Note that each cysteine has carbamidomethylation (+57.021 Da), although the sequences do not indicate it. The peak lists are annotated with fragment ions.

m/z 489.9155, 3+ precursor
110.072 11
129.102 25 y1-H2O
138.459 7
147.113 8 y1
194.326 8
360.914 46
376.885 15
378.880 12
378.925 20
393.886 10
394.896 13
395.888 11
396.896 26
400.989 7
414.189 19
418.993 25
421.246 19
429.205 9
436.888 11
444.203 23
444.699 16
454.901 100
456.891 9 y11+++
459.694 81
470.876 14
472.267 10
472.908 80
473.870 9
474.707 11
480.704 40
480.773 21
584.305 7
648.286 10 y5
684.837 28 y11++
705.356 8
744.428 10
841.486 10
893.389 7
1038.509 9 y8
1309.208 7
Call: VSDKYKVEENEK
Confidence: 0.90
Mods: none | Chemical formula: C63H102N16O24 | Mass error: -0.4 ppm | Matched intensity: 11% | Cleavages seen: 4 of 11 | Species: Bacillus atrophaeus

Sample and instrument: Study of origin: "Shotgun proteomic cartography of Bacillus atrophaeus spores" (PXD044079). The sample was taken from Bacillus atrophaeus ATCC 9372. The sample: strain: ATCC 9372; material: spores; extract: SDS-PAGE single band, trypsin digest. For digestion, trypsin was used. The peptides were measured on Q Exactive HF.